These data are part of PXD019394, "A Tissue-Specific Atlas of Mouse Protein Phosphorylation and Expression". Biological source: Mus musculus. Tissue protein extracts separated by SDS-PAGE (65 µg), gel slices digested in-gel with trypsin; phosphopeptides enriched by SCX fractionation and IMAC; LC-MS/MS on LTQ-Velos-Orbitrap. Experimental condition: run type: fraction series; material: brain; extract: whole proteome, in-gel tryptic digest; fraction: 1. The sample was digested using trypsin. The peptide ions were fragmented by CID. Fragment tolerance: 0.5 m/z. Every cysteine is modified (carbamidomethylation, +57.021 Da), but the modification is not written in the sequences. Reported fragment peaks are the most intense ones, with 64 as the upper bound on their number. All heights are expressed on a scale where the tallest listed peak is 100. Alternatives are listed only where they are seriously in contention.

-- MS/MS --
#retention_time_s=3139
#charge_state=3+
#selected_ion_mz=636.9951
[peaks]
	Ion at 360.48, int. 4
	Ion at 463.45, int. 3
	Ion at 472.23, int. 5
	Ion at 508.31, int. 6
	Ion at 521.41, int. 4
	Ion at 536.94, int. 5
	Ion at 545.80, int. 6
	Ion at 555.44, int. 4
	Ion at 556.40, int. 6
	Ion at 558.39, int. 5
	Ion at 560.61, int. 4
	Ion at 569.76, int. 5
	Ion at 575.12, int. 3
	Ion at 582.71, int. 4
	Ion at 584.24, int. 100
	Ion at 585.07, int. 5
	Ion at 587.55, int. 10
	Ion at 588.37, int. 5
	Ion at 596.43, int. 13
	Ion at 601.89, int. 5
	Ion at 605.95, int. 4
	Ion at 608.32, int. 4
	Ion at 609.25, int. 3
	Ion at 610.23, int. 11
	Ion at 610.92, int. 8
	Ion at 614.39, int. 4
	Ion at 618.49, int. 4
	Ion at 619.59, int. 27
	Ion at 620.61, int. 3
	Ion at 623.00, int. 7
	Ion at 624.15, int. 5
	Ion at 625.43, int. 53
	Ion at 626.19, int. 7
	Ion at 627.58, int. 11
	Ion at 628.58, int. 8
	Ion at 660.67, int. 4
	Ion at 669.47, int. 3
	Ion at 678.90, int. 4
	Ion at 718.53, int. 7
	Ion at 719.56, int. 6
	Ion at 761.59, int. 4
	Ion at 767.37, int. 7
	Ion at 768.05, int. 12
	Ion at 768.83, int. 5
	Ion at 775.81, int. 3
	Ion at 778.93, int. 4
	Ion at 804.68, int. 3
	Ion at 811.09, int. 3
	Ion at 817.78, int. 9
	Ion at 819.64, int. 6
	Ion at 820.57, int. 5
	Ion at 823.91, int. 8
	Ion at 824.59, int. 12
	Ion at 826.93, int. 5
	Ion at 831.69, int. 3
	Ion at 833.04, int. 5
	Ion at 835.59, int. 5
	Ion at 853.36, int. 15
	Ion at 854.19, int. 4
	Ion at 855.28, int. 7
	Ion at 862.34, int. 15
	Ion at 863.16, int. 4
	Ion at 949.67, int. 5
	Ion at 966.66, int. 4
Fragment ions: nothing assigned
Candidates: not identified
Precursor neutral mass: 1907.963 Da